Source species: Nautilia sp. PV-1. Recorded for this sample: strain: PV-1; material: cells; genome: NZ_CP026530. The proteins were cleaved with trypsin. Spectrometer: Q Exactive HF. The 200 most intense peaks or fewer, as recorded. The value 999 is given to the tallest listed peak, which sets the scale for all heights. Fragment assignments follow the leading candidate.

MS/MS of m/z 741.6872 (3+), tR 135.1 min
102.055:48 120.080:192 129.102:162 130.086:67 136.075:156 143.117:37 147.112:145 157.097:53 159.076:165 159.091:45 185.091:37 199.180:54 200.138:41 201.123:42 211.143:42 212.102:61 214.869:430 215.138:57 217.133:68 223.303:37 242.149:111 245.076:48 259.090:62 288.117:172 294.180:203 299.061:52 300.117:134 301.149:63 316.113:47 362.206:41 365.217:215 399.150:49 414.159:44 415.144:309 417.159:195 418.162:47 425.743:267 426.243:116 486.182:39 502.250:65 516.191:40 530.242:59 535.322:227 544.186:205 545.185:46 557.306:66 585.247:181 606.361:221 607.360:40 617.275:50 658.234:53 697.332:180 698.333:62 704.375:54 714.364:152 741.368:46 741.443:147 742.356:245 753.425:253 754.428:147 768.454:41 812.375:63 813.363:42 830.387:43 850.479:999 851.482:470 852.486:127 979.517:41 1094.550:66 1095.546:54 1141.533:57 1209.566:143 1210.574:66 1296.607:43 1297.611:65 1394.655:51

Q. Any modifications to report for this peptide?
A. No modification to report.

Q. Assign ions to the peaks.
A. 147.112 [y1 +K]; 294.180 [y2 +F]; 365.217 [y3 +A]; 535.322 [y5 +GL]; 606.361 [y6 +A]; 753.425 [y7 +F]; 850.479 [y8 +P]; 425.743 [y8++]; 979.517 [y9 +E]; 1094.550 [y10 +D]; 1209.566 [y11 +D]; 1296.607 [y12 +S]; 697.332 [y13++ +P]; 159.076 [b2 +TG]; 288.117 [b3 +E]; 417.159 [b4 +E]; 530.242 [b5 +I]; 617.275 [b6 +S]; 830.387 [b8 +VN]; 129.102 [y1-H2O]; 130.086 [y1-NH3]; 399.150 [b4-H2O]; 812.375 [b8-H2O]; 813.363 [b8-NH3]; 502.250 [a5]; 157.097 [int PS-CO]; 185.091 [int PS]; 201.123 [int IS]; 212.102 [int NP]; 242.149 [int AGL]; 245.076 [int DE]; 259.090 [int EE]; 300.117 [int PSD]; 301.149 [int SVN]; 316.113 [int GEE]; 414.159 [int NPSD]; 415.144 [int PSDD]; 544.186 [int PSDDE]; 557.306 [int PFAGLA]; 102.055 [imm E]; 120.080 [imm F]; 418.162 [b4 M+1]; 426.243 [y8++ M+1]; 545.185 [int PSDDE M+1]; 607.360 [y6 M+1]; 754.428 [y7 M+1]; 851.482 [y8 M+1]; 852.486 [y8 M+2]; 1095.546 [y10 M+1]; 1210.574 [y11 M+1]; 1297.611 [y12 M+1]

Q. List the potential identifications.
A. TGEEISVNPSDDEPFAGLAFK, probability 99%

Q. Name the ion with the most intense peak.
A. m/z 850.479 is assigned as y8, that is, the last 8 residues (PFAGLAFK), charge 1+.